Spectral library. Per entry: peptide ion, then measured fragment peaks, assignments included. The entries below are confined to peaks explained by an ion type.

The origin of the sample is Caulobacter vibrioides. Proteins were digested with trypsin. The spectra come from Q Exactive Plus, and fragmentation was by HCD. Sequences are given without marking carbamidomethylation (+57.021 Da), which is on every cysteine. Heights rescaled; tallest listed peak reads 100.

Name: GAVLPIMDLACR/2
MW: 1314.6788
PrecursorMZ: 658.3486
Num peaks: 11
175.119 8 y1
183.149 22 int LP-CO
200.139 5 a3
211.145 5 int LP
228.134 81 b3
488.242 10 y8++
519.275 13 y4
634.299 6 y5
765.335 23 y6
878.421 6 y7
975.476 100 y8
Confidence in the match: 99%

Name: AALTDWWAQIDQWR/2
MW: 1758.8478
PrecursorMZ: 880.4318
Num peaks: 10
159.091 27 Imm-W
175.119 19 y1
256.165 27 b3
489.257 30 y3
604.283 30 y4
845.425 29 y6
916.462 100 y7
1102.539 40 y8
1103.546 41 y8 13C
1288.632 28 y9
Confidence in the match: 99%

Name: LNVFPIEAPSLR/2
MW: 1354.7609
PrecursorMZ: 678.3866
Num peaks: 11
120.081 6 Imm-F
214.119 4 int NV
228.134 100 b2
327.202 32 b3
441.753 7 y8++
472.290 5 y4
543.325 15 y5
672.366 13 y6
785.455 7 y7
882.503 90 y8
1029.571 23 y9
Confidence in the match: 99%